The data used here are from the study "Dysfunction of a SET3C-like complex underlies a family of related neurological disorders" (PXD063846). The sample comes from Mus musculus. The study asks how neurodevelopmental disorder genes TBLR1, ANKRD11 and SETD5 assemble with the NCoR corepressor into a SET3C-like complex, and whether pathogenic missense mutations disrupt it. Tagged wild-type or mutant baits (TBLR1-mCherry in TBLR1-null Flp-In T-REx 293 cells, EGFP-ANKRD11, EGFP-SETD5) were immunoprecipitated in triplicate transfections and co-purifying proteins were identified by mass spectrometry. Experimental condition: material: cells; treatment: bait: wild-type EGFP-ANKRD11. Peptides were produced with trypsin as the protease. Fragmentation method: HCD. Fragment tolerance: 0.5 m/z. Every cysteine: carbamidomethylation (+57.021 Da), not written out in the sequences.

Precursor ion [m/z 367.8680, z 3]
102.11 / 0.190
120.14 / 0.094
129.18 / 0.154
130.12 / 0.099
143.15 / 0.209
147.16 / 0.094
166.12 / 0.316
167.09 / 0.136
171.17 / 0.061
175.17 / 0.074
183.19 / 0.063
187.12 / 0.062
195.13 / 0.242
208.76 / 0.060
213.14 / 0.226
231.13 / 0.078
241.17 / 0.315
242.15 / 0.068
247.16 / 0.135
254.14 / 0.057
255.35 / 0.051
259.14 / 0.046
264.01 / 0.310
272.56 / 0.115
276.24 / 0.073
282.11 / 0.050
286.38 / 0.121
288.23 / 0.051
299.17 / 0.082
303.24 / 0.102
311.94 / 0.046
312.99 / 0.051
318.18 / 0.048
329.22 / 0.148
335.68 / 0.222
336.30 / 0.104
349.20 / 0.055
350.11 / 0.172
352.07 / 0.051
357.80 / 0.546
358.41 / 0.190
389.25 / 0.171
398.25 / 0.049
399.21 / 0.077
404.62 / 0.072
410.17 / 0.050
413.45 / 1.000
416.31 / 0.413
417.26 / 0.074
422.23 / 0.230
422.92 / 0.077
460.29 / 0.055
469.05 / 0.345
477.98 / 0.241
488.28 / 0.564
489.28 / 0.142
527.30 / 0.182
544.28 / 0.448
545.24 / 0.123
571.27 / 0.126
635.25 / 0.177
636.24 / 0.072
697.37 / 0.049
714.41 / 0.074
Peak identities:
m/z 147.16: y1
m/z 303.24: y2
m/z 416.31: y3
m/z 544.28: y4
m/z 272.56: y4²⁺
m/z 329.22: y5²⁺
m/z 714.41: y6
m/z 357.80: y6²⁺
m/z 422.23: y7²⁺
m/z 259.14: b2
m/z 129.18: y1-H2O
m/z 398.25: y3-H2O
m/z 241.17: b2-H2O
m/z 102.11: a1
m/z 231.13: a2
m/z 417.26: y3+i
m/z 545.24: y4+i
Putative peptide: EEEGLQLRK
Estimated probability: 50%
Other candidates: EEEGIQLRK, probability 50%
The sequence fits with Ile and with Leu.
Precursor neutral mass: 1100.582 Da